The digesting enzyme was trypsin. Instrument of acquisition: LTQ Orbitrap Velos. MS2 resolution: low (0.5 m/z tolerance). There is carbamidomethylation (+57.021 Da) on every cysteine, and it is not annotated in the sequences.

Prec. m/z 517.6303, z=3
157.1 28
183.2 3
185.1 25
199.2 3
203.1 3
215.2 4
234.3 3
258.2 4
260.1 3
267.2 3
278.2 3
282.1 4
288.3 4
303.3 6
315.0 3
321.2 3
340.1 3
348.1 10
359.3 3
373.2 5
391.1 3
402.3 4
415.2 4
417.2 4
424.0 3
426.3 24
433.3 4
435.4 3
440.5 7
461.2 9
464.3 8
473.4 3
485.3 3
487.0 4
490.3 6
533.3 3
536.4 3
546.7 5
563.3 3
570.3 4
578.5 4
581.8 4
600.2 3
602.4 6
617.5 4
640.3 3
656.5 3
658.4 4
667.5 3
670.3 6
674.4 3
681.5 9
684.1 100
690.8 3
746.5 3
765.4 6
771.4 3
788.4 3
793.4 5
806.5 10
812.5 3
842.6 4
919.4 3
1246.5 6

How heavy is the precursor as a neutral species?
Multiplying (m/z − 1.00728) by 3 gives a neutral mass of 1549.869 Da.

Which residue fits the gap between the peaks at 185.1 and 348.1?
Difference 163.0, in line with tyrosine (Y) (residue mass 163.1).

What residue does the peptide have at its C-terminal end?
K = lysine.

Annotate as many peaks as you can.
234.3 y2
681.5 y7
602.4 y12²⁺
684.1 y13²⁺
185.1 b2
348.1 b3
617.5 b5
771.4 b7
464.3 b9²⁺
157.1 a2
433.3 a4
461.2 y5 or b4

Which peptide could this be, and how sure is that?
AIYLRPGVGYGGLSK (0.99)

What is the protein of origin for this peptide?
40S ribosomal protein S19 protein, putative (LdCL_340033800, A0A3Q8INI0), residues 95 to 109 (other genes whose proteins hold it: 5).